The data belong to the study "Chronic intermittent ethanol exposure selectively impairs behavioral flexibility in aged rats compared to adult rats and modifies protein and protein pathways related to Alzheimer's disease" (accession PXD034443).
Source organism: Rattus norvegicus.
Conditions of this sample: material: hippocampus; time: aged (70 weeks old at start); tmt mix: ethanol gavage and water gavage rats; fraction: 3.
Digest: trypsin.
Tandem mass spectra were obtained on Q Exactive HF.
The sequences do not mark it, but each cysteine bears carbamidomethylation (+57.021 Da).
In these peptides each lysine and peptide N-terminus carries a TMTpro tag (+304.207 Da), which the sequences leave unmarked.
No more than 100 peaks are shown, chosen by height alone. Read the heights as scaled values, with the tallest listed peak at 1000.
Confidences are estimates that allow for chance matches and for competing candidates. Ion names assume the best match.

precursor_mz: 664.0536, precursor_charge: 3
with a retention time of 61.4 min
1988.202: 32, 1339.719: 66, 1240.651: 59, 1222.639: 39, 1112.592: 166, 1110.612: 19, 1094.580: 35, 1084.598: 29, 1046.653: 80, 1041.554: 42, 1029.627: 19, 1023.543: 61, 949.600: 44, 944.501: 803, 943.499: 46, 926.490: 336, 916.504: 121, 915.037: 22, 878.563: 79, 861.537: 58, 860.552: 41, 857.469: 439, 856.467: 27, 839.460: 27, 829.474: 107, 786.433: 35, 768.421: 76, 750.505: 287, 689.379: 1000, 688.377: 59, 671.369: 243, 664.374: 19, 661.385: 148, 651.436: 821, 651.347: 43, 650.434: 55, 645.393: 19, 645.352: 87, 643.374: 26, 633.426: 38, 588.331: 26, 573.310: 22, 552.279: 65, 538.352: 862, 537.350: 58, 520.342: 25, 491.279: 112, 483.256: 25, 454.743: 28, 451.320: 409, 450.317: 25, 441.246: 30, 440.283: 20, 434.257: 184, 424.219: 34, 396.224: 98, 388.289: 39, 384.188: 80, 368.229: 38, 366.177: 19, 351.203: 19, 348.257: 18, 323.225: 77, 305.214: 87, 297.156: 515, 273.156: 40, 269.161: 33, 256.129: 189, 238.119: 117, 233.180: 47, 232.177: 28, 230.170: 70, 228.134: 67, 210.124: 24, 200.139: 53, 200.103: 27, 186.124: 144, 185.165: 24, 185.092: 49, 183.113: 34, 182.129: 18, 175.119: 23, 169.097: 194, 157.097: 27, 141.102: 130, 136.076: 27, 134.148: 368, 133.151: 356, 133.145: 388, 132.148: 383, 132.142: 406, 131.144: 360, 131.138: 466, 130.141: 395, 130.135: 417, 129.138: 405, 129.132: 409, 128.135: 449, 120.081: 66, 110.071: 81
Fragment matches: 128.135 -> reporter ion, 129.132 -> reporter ion, 129.138 -> reporter ion, 130.135 -> reporter ion, 130.141 -> reporter ion, 131.138 -> reporter ion, 131.144 -> reporter ion, 132.142 -> reporter ion, 132.148 -> reporter ion, 133.145 -> reporter ion, 133.151 -> reporter ion, 134.148 -> reporter ion, 141.102 -> int PA-CO, 157.097 -> int SP-CO, 169.097 -> int PA, 185.092 -> int SP, 200.103 -> int AQ, 200.139 -> int QV-CO, 228.134 -> int QV, 238.119 -> int GPT-H2O, 256.129 -> int GPT, 297.156 -> int PAQ, 305.214 -> cleaved tag, 384.188 -> int SPAQ, 396.224 -> int PAQV, 424.219 -> int PASPA, 434.257 -> b1, 451.320 -> y1, 491.279 -> b2, 520.342 -> y2-H2O, 538.352 -> y2, 552.279 -> int PASPAQ, 588.331 -> b3, 633.426 -> y3-H2O, 651.436 -> y3, 661.385 -> a4, 671.369 -> b4-H2O, 689.379 -> b4, 750.505 -> y4, 768.421 -> b5-H2O, 786.433 -> b5, 829.474 -> a6, 839.460 -> b6-H2O, 857.469 -> b6, 860.552 -> y5-H2O, 861.537 -> y5-NH3, 878.563 -> y5, 916.504 -> a7, 926.490 -> b7-H2O, 944.501 -> b7, 949.600 -> y6, 1023.543 -> b8-H2O, 1029.627 -> y7-NH3, 1041.554 -> b8, 1046.653 -> y7, 1084.598 -> a9, 1094.580 -> b9-H2O, 1112.592 -> b9, 1222.639 -> b10-H2O, 1240.651 -> b10, 1339.719 -> b11
Proposed sequence: EGPTPASPAQVLSK
How sure: 99%
Mods: only the fixed ones
Molecular formula: C76[13C]14H150N18[15N]4O27
Precursor error: -0.1 ppm
Explained intensity: 90%
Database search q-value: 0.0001
Protein's organism: Rattus norvegicus
Order not shown by the fragments: none